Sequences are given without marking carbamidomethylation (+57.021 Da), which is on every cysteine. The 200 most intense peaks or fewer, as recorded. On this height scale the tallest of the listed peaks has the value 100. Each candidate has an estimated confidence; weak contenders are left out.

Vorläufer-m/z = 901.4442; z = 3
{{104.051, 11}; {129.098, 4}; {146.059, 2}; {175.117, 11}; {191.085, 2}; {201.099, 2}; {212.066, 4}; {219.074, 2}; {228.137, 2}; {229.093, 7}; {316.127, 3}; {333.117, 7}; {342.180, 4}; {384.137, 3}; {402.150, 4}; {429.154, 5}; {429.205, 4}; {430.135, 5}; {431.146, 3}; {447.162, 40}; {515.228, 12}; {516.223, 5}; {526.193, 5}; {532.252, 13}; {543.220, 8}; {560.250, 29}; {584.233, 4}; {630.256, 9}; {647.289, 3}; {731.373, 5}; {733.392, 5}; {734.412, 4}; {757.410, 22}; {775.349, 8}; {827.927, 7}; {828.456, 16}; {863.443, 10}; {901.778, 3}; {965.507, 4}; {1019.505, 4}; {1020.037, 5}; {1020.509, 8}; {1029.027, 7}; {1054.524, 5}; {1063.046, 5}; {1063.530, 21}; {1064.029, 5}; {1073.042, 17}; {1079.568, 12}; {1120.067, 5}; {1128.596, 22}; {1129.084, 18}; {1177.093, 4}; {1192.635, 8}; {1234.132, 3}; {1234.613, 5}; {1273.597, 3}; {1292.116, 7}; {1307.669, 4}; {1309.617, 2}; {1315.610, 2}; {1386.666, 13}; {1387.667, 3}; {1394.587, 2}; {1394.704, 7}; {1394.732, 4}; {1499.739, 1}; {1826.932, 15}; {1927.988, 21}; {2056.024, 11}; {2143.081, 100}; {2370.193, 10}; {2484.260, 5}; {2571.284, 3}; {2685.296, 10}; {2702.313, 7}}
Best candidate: MSNNISQTTAFISDINHAPKEIDR [almost certain, 99%]
Explained intensity: 73%
Backbone bonds with an ion: 18 of 23
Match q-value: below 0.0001
Residues the ladder does not order: F11-I12, P19-D23
Fragment ions: y1 (175.117), y6 (757.410), y7 (828.456), y8 (965.507), y9 (1079.568), y10 (1192.635), y11 (1307.669), y12 (1394.704), y14(2+) (827.927), y15(2+) (863.443), y16 (1826.932), y17 (1927.988), y18 (2056.024), y19 (2143.081), y20(2+) (1128.596), y21 (2370.193), y22 (2484.260), y23 (2571.284), b3 (333.117), b4 (447.162), b5 (560.250), b6 (647.289), b7 (775.349), y18-H2O(2+) (1019.505), y19-H2O(2+) (1063.046), y19-NH3(2+) (1063.530), y20-NH3(2+) (1120.067), y21-NH3(2+) (1177.093), y22-NH3(2+) (1234.132), b4-H2O (429.154), b4-NH3 (430.135), b5-NH3 (543.220), b6-NH3 (630.256), a2 (191.085), a5 (532.252), precursor (2702.313), int. NN-CO (201.099), int. NN (229.093), int. SNN (316.127), int. SNNI (429.205), Imm-M (104.051), y19-NH3(2+)+i (1064.029)

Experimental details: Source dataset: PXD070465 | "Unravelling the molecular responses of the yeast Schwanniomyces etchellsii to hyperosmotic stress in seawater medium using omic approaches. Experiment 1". Sample details: organism: Schwanniomyces etchellsii; strain: CECT 11406; material: yeast cells. Proteins were cut into peptides with trypsin. Measurements were performed with TripleTOF 6600+ as the instrument.